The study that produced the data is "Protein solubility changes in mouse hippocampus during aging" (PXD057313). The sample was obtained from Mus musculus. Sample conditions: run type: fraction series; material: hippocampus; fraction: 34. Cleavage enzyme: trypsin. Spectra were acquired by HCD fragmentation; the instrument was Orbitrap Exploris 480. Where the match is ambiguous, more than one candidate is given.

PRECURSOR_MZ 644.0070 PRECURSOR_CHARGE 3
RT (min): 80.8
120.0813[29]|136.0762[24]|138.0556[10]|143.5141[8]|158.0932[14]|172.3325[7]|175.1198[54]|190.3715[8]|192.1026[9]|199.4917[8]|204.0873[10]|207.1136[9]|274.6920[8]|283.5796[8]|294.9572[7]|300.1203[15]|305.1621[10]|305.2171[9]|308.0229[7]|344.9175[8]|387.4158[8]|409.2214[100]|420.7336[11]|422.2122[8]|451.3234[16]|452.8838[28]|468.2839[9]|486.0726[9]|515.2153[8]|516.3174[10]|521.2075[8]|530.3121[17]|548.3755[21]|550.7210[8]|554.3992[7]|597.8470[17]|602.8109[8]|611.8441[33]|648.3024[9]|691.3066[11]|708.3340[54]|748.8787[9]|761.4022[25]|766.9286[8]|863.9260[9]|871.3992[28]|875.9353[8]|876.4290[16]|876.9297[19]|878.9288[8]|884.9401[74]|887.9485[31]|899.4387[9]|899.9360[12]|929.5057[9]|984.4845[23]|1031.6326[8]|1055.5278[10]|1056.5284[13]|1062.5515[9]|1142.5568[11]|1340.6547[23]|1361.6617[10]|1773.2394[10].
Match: (+304.21)-ERPTSAIYPSDSFR
Match probability: 99%
Calculated monoisotopic mass: 1928.9917 Da
Mass error: +3.9 ppm
Intensity explained: 50%
Cleavages seen: 9 of 13
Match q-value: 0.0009
Taxon: Mus musculus
Explained peaks: 175.1198 = y1 | 409.2214 = y3 | 708.3340 = y6 | 871.3992 = y7 | 984.4845 = y8 | 1055.5278 = y9 | 1142.5568 = y10 | 1340.6547 = y12 | 748.8787 = y13^2 | 530.3121 = b7^2 | 611.8441 = b8^2 | 761.4022 = b11^2 | 158.0932 = y1-NH3 | 305.1621 = y2-NH3 | 691.3066 = y6-NH3 | 929.5057 = b6-NH3 | 300.1203 = int. PSD | 120.0813 = immonium F | 136.0762 = immonium Y | 305.2171 = cleaved tag | 1056.5284 = y9+i